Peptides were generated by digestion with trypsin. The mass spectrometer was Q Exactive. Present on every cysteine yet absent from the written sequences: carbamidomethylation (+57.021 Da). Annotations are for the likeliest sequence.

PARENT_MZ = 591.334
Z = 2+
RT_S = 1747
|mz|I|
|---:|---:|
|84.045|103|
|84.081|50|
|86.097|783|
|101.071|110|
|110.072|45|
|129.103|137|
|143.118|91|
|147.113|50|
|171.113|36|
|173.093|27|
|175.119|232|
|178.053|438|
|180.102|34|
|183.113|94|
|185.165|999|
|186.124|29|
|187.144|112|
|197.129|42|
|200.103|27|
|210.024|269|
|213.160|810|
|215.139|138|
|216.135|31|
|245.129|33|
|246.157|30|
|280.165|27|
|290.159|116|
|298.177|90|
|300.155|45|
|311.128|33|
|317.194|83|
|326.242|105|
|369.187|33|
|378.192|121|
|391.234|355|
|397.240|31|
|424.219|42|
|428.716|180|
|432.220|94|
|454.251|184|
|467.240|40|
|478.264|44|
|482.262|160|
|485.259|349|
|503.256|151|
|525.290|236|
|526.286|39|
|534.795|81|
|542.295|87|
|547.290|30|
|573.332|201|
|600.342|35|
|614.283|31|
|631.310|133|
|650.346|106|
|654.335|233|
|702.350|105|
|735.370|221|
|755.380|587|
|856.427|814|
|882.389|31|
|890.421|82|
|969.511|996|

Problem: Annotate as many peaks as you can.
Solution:
175.119,y1 +R
246.157,y2 +A
317.194,y3 +A
454.251,y4 +H
525.290,y5 +A
654.335,y6 +E
755.380,y7 +T
378.192,y7²⁺
856.427,y8 +T
428.716,y8²⁺
969.511,y9 +L
485.259,y9²⁺
534.795,y10²⁺ +V
213.160,b2 +LV
326.242,b3 +L
369.187,y7-H2O²⁺
526.286,y10-NH3²⁺
185.165,a2
187.144,internal-LT-CO
197.129,internal-LT-H2O
215.139,internal-LT
84.045,imm. E-H2O
86.097,imm. L/I
110.072,imm. H

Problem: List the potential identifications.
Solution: LVLTTEAHAAR
Estimated confidence: 99%

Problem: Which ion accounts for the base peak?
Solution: The signal at m/z 185.165 is annotated a2: the first 2 residues (LV), charge 1+, minus CO.

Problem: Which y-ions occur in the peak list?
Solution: y1, y2, y3, y4, y5, y6, y7, y8, y9 and y10.

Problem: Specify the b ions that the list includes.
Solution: b2 and b3.